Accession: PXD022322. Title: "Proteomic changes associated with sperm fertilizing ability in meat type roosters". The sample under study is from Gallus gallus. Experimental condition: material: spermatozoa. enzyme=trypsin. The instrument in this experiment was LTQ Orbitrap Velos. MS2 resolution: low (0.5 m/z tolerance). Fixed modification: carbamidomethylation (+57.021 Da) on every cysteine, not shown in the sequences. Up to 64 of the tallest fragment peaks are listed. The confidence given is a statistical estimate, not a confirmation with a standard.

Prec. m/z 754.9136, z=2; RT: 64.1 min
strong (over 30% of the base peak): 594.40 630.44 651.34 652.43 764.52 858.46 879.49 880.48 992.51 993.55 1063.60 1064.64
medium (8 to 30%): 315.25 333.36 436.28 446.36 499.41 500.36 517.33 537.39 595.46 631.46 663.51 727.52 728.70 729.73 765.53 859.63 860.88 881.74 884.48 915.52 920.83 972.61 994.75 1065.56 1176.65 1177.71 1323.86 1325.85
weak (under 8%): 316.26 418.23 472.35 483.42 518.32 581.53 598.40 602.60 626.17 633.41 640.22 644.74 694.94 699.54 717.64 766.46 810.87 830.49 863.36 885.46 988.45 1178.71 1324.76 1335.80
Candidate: GKFLALDLGGTNFR [confident]
Intensity explained: 79% | Cleavages seen: 10 of 13 | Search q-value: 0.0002 | Observed mass: 1507.813 Da | Residues whose order the peaks leave open: G1-K2, N12-R14
Assigned peaks: 315.25 is b3-H2O; 333.36 is b3; 436.28 is y3; 446.36 is b4; 499.41 is b5-H2O; 517.33 is b5; 518.32 is b5 13C; 537.39 is y4; 594.40 is y5; 630.44 is b6; 631.46 is b6 13C; 633.41 is y6-H2O; 651.34 is y6; 652.43 is y6 13C; 727.52 is b7-H2O; 764.52 is y7; 765.53 is y7 13C; 830.49 is a8; 858.46 is b8; 859.63 is b8 13C; 879.49 is y8; 880.48 is y8 13C; 915.52 is b9; 972.61 is b10; 992.51 is y9; 993.55 is y9 13C; 1063.60 is y10; 1064.64 is y10 13C; 1176.65 is y11; 1177.71 is y11 13C; 1323.86 is y12; 1324.76 is y12 13C